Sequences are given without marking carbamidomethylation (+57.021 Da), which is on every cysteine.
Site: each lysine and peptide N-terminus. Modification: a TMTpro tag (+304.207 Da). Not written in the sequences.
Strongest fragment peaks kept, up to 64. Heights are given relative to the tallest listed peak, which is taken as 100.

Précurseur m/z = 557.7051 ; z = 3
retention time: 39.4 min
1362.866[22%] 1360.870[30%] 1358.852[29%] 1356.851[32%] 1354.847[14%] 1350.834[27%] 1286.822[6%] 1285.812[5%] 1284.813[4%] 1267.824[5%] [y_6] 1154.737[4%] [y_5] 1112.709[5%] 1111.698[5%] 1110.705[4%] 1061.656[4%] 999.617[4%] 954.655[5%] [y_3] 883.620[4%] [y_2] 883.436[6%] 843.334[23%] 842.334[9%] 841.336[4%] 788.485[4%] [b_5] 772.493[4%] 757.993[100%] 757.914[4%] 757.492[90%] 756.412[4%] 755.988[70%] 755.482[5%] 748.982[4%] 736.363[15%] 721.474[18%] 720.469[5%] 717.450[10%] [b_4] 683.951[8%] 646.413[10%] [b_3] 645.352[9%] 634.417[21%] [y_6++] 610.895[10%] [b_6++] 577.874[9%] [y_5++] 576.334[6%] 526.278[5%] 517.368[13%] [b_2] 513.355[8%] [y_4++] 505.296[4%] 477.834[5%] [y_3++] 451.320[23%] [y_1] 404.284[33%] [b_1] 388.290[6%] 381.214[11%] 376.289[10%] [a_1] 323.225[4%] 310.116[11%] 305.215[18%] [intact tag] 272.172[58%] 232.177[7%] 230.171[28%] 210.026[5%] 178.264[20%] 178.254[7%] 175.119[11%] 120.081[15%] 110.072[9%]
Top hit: VIEAAKK - 99%
Mods: only the fixed ones
Chemical formula: C58[13C]21H138N12[15N]6O19
Monoisotopic mass: 1670.0912 Da
Mass error: +1.3 ppm
Bond coverage: 6 of 6
Protein: Hydroxyacylglutathione hydrolase, mitochondrial (Hagh, Q99KB8)
Position in protein: 85-91
Precursor neutral mass: 1670.093 Da
Residues the ladder does not order: none

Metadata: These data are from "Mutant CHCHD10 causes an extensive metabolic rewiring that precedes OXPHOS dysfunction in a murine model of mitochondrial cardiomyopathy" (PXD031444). Species: Mus musculus. Experimental condition: material: heart. Enzyme: trypsin. The mass spectrometer used was Orbitrap Fusion Lumos, with HCD as the fragmentation method.